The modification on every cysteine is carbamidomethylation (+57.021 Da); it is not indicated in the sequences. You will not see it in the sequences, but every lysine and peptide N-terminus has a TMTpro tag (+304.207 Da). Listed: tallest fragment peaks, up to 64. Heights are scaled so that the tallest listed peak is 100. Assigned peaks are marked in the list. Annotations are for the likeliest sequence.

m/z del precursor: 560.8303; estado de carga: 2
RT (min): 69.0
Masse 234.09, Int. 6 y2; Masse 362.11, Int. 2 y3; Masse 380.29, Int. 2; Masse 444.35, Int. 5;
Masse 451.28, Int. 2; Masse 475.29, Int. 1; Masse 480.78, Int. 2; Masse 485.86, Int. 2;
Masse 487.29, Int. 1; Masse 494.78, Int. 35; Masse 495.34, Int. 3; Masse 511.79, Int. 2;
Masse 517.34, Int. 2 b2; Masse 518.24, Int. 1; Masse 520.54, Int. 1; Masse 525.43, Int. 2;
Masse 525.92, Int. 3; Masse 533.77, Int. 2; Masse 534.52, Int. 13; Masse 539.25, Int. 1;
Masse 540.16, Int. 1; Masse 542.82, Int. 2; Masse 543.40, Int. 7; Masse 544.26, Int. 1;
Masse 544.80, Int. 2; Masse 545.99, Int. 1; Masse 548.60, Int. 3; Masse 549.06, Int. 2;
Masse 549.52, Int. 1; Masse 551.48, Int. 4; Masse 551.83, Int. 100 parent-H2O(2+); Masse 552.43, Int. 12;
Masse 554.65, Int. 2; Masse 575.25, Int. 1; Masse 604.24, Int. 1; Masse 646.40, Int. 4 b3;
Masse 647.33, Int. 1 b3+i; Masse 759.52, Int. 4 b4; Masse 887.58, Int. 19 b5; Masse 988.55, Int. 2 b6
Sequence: IVELQTN (confidence 99%)
Chemical formula: C43[13C]7H86N10[15N]2O16 | Calculated mass: 1119.6460 Da | Explained intensity: 54% | Backbone bonds with an ion: 5 of 6 | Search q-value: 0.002 | Protein: AAA ATPase forming ring-shaped complexes (arc, A0A291Q4L0) | Location: 53-59 | Taxon: Streptomyces formicae | Peptide ends: one end was not made by the enzyme

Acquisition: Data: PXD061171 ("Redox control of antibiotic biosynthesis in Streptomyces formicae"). organism=Streptomyces formicae. Sample details: material: whole-cell biomass; medium: SFM agar; time: 5 days growth. Digestion was done with trypsin. The spectra come from Orbitrap Eclipse, and fragmentation was by CID. Expect fragment mass errors of up to 0.5 m/z.